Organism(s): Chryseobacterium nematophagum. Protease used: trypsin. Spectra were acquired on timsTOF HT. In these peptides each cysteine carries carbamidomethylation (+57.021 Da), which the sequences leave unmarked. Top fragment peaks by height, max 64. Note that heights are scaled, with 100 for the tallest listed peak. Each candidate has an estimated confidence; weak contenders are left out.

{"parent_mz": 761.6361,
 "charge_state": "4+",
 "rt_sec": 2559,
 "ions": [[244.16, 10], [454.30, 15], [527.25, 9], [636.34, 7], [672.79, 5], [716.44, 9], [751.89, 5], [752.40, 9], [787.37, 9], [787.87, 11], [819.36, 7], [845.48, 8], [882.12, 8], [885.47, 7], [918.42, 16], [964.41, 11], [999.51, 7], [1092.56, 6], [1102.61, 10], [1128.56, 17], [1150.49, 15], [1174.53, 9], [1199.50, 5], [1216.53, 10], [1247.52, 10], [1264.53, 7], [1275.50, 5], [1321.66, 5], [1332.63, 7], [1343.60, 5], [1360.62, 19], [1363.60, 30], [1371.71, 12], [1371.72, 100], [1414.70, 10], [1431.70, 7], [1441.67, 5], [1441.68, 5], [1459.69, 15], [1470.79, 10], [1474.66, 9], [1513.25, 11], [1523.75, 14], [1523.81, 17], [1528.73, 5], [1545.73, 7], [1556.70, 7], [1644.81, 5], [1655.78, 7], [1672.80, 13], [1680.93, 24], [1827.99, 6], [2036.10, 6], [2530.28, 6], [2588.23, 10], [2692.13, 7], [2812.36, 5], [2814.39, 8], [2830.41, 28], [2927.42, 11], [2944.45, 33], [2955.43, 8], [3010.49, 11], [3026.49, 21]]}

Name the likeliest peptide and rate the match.
VNWNDQNHHAFPLVPGDEKEYVPLPK
Estimated probability: 0.99
Competing matches: none found

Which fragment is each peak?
[(244.16, "y2"), (454.30, "y4"), (527.25, "internal PGDEK"), (716.44, "y6"), (787.37, "b13++"), (787.87, "b13++ M+1"), (845.48, "y7"), (882.12, "y23+++"), (1102.61, "y9"), (1199.50, "b10-NH3"), (1216.53, "b10"), (1363.60, "b11"), (1371.72, "y12"), (1470.79, "y13"), (1556.70, "b13-NH3"), (1644.81, "a14"), (1655.78, "b14-NH3"), (1672.80, "b14"), (1680.93, "y15"), (1827.99, "y16"), (2036.10, "y18"), (2530.28, "y22"), (2812.36, "y24-H2O"), (2830.41, "y24"), (2927.42, "y25-NH3"), (2944.45, "y25")]
Probably co-isolated: KATQDDLINFLDK, 2+, precursor 760.90. Ions: y5 636.34, b8 885.47, b9 999.51, y9 1092.56, y11 1321.66